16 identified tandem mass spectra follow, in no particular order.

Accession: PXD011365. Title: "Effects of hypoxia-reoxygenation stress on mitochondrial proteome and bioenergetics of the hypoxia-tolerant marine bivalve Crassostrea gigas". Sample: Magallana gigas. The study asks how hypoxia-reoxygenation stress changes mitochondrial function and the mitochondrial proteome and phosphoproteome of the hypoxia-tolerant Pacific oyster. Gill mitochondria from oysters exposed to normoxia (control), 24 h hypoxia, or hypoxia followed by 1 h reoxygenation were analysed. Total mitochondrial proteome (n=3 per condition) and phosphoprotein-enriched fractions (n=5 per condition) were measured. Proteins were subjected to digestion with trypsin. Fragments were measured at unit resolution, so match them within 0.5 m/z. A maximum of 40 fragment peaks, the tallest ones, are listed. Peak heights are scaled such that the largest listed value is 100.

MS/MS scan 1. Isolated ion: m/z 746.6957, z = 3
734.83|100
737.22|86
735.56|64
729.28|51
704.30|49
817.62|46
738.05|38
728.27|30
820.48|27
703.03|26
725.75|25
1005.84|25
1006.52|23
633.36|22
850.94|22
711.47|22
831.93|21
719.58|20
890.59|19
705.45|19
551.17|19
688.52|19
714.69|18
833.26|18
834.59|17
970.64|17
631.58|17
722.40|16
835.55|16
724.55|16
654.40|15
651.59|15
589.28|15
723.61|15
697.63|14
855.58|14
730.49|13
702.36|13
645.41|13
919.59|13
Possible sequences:
#1 QVNVQHLQGNSDTLDGDIER (prob. 90%)
Ions assigned: y6 704.30 | y7 817.62 | b13++ 711.47 | y6 iso1 705.45 | y5 589.28

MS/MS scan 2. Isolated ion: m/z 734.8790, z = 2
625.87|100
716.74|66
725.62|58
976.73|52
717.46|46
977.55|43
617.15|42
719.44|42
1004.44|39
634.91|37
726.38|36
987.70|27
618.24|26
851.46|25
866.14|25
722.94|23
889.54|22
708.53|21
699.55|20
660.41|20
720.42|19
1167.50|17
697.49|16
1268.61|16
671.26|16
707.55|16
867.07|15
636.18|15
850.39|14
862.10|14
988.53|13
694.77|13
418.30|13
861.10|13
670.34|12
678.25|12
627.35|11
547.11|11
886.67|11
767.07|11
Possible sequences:
#1 ISTYDTQLEALSK (prob. 99%)
Ions assigned: prec-H2O++ 725.62 | y9 1004.44 | y11++ 634.91 | y8 889.54 | y6 660.41 | y10 1167.50 | y11 1268.61 | y4 418.30 | y12++ 678.25 | y5 547.11

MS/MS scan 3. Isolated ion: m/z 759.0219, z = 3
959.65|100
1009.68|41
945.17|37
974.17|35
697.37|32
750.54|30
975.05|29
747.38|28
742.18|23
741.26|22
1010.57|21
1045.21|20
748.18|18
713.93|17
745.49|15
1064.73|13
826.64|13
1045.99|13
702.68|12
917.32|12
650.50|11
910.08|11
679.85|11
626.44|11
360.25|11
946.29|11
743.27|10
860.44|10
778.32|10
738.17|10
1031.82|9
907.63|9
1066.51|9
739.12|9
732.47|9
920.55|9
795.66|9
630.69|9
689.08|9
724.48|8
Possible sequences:
#1 DAAANNENTDM[Oxidation]KDSLVFYLK (prob. 90%)
Ions assigned: y17++ 1009.68 | y16++ 974.17 | y18+++ 697.37 | b14++ 747.38 | y18++ 1045.21 | y15++ 917.32 | y13++ 795.66 | y10++ 630.69

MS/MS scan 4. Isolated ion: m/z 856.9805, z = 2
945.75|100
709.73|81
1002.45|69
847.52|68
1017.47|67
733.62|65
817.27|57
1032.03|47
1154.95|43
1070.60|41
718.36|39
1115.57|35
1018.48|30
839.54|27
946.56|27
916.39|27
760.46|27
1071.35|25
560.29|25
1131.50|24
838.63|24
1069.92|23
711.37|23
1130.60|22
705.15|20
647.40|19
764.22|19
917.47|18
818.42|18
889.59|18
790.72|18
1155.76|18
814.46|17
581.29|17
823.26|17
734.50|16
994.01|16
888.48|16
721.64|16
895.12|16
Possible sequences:
#1 LDQQLLNQSIAQITK (prob. 90%)
Ions assigned: y9 1002.45 | y10 1115.57 | y7 760.46 | y5 560.29 | b6 711.37 | b5-NH3 581.29 | y8 888.48

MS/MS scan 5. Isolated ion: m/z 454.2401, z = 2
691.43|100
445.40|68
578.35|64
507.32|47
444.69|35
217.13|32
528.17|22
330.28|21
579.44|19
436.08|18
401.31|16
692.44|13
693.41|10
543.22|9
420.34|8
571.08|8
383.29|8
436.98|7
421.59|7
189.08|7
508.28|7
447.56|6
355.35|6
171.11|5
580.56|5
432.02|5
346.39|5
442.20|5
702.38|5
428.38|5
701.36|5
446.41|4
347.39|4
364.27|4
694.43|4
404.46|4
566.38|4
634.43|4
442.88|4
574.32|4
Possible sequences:
#1 TDLASSVSK (prob. 99%)
Ions assigned: y7 691.43 | prec-H2O++ 445.40 | y6 578.35 | y5 507.32 | b2 217.13 | b3 330.28 | y6 iso1 579.44 | b4 401.31 | y7 iso1 692.44 | y4 420.34 | b4-H2O 383.29 | a2 189.08 | y5 iso1 508.28 | y7++ 346.39

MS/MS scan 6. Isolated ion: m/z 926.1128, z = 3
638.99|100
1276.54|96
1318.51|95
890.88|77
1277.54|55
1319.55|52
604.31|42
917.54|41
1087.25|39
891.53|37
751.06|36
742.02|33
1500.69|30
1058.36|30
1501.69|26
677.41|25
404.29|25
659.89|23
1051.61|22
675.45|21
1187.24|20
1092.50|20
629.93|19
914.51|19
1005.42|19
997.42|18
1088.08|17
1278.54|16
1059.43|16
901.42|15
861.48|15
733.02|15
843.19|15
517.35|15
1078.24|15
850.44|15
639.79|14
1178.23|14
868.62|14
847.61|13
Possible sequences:
#1 LATGEHVAAFC[Carbamidomethyl]LTEPSSGSDAASIQTR (prob. 90%)
Ions assigned: y13++ 638.99 | y13 1276.54 | y17++ 890.88 | y13 iso1 1277.54 | y5 604.31 | b22++ 1087.25 | b14++ 751.06 | b14-H2O++ 742.02 | b14 1500.69 | b14 iso1 1501.69 | b13-H2O++ 677.41 | y3 404.29 | b21++ 1051.61 | y6 675.45 | b24++ 1187.24 | y11 1092.50 | y13-H2O++ 629.93 | y10 1005.42 | b10 997.42 | y8 861.48 | b16++ 843.19 | y4 517.35 | b22-H2O++ 1078.24 | b9 850.44 | b24-H2O++ 1178.23

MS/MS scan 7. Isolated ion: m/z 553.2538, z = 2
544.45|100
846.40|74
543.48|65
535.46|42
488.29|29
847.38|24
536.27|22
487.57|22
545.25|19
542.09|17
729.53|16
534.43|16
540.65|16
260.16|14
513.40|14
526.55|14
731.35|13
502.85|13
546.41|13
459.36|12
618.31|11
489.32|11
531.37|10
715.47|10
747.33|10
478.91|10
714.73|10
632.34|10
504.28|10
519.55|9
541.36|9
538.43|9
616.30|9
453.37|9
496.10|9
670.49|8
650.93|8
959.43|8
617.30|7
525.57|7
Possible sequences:
#1 MQDNEPLMK (prob. 99%)
Ions assigned: prec-H2O++ 544.45 | y7 846.40 | y4 488.29 | y7 iso1 847.38 | b2 260.16 | y6 731.35 | b5 618.31 | b8 959.43

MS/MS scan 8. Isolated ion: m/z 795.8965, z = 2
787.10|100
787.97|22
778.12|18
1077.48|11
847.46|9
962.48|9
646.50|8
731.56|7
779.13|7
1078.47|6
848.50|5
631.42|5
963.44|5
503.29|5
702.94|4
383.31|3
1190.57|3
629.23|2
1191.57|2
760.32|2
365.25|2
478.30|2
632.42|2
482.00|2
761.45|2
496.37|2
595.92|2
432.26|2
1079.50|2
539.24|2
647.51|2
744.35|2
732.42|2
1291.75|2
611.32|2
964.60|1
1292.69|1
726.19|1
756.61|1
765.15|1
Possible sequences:
#1 EGLTIDDSEKAKER (prob. 90%)
Ions assigned: prec-H2O++ 787.10 | y9 1077.48 | y7 847.46 | y8 962.48 | y11++ 646.50 | y13++ 731.56 | y9 iso1 1078.47 | y7 iso1 848.50 | y5 631.42 | y8 iso1 963.44 | y4 503.29 | y12++ 702.94 | b4-H2O 383.31 | y10 1190.57 | b6 629.23 | y10 iso1 1191.57 | y6 760.32 | y5 iso1 632.42 | y3 432.26 | b7 744.35 | b6-H2O 611.32

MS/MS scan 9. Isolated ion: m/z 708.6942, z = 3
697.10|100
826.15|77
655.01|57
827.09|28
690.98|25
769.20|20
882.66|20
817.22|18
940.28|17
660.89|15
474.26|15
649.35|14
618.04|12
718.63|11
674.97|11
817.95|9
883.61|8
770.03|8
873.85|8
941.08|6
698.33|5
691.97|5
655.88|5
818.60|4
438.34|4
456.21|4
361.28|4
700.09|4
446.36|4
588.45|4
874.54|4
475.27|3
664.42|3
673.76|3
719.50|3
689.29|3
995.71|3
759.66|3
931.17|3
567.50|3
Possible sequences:
#1 GSTDINTSNPNGLNALHLASK (prob. 90%)
Ions assigned: y16++ 826.15 | y15++ 769.20 | y17++ 882.66 | y18++ 940.28 | y19+++ 660.89 | b5 474.26 | y12++ 618.04 | y14++ 718.63 | y13++ 674.97 | b5-H2O 456.21 | b4 361.28 | b6 588.45 | b5 iso1 475.27 | b7 689.29

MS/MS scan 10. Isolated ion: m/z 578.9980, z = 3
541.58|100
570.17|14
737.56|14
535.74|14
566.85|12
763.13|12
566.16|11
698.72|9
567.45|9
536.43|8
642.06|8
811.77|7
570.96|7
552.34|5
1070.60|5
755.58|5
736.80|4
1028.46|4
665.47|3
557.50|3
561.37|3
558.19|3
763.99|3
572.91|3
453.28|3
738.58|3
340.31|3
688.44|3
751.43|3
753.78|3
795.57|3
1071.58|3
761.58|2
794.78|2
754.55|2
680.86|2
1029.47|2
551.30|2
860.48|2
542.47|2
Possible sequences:
#1 IPEIIVPITAHAAFDK (prob. 99%)
Ions assigned: y15+++ 541.58 | b14++ 737.56 | y10++ 535.74 | y14++ 763.13 | y13++ 698.72 | y12++ 642.06 | y10 1070.60 | b6 665.47 | b4 453.28 | b3 340.31 | y6 688.44 | y10 iso1 1071.58 | y5 551.30 | y8 860.48

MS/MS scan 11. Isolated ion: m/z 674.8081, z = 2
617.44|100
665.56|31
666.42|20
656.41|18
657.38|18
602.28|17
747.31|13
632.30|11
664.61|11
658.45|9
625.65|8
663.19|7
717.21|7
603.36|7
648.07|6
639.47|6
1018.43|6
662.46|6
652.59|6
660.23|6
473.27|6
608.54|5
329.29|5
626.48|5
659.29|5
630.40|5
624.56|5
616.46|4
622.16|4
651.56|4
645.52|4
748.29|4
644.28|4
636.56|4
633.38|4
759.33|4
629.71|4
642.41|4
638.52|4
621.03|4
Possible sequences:
#1 DGSRTDDEAVQR (prob. 90%)
Ions assigned: y11++ 617.44 | prec-H2O++ 665.56 | y5 602.28 | b7 747.31 | b6 632.30 | y5 iso1 603.36 | a10 1018.43 | y4 473.27 | b7 iso1 748.29 | b6 iso1 633.38

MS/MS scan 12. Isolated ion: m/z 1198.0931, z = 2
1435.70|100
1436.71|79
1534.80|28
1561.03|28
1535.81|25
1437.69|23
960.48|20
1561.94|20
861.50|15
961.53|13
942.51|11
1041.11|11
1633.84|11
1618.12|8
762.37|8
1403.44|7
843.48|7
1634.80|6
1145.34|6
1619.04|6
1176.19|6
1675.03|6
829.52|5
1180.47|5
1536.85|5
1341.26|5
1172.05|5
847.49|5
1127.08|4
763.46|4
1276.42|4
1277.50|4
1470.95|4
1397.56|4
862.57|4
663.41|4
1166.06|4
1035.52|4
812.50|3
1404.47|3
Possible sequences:
#1 GITFEDVVVPAENVLGSEGMGFK (prob. 90%)
Ions assigned: y14 1435.70 | y14 iso1 1436.71 | y15 1534.80 | y15 iso1 1535.81 | b9 960.48 | b8 861.50 | b9 iso1 961.53 | b9-H2O 942.51 | y16 1633.84 | b7 762.37 | b8-H2O 843.48 | y16 iso1 1634.80 | b7 iso1 763.46 | b8 iso1 862.57 | b6 663.41 | y8 812.50

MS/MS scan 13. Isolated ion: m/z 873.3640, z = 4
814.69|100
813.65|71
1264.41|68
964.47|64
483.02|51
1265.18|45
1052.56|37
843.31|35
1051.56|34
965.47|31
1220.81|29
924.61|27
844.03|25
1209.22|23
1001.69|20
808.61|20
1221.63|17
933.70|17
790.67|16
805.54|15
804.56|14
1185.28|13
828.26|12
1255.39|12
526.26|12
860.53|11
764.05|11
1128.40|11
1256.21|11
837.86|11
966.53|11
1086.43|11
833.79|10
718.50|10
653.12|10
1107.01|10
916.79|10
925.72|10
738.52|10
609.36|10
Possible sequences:
#1 SEGDFDHWFGAYNVGEDDVNNASPEEAEAYR (prob. 90%)
Ions assigned: b14++ 813.65 | b23++ 1264.41 | y8 964.47 | y8++ 483.02 | y9 1051.56 | y8 iso1 965.47 | b22++ 1220.81 | y17-H2O++ 924.61 | y17++ 933.70 | b21++ or y22++ 1185.28 | y9++ 526.26 | b13++ 764.05 | b20++ 1128.40 | y6 738.52 | y5 609.36

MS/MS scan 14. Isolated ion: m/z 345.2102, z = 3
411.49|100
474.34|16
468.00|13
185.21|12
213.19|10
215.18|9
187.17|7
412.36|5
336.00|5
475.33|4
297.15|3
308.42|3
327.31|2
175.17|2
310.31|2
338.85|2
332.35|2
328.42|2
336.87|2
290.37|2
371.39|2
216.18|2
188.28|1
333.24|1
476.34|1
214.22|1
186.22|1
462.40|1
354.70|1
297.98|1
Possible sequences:
#1 VILEHAPVR (prob. 99%)
Ions assigned: y7++ 411.49 | y8++ 468.00 | a2 185.21 | b2 213.19 | y1 175.17 | b6++ 332.35 | y5++ 290.37 | y3 371.39

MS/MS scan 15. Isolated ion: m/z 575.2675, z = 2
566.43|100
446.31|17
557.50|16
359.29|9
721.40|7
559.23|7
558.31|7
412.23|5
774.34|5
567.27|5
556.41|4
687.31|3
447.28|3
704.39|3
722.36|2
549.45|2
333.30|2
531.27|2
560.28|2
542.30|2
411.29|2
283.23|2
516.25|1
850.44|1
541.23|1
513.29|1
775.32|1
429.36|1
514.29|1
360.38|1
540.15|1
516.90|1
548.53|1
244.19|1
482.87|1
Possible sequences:
#1 QGNEFQSPSR (prob. 99%)
Ions assigned: prec-H2O++ 566.43 | y4 446.31 | y3 359.29 | y6 721.40 | b5-NH3 559.23 | b4-NH3 412.23 | b7-NH3 774.34 | y5-H2O 556.41 | b6-NH3 687.31 | y4 iso1 447.28 | y6 iso1 722.36 | b5-NH3 iso1 560.28 | b7-NH3 iso1 775.32 | y3 iso1 360.38

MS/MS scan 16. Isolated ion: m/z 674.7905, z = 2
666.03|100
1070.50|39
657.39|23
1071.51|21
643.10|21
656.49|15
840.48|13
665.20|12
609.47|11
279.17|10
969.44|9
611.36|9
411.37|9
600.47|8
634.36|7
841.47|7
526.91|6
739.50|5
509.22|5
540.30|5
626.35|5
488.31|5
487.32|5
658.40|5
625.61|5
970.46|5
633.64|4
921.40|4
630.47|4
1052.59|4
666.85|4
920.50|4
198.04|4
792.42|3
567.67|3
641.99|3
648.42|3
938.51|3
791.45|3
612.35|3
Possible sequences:
#1 MM[Oxidation]TETQAEYTK (prob. 85%)
#2 M[Oxidation]MTETQAEYTK (prob. 15%)
Ions assigned under the best match: prec-H2O++ 666.03 | y9 1070.50 | y9 iso1 1071.51 | y7 840.48 | y10++ 609.47 | b2 279.17 | y8 969.44 | y5 611.36 | y3 411.37 | y10-H2O++ 600.47 | y7 iso1 841.47 | y6 739.50 | b4 509.22 | y4 540.30 | y8 iso1 970.46 | b8-NH3 921.40 | y9-H2O 1052.59 | b8-H2O 920.50 | b7-NH3 792.42 | b8 938.51 | b7-H2O 791.45 | y5 iso1 612.35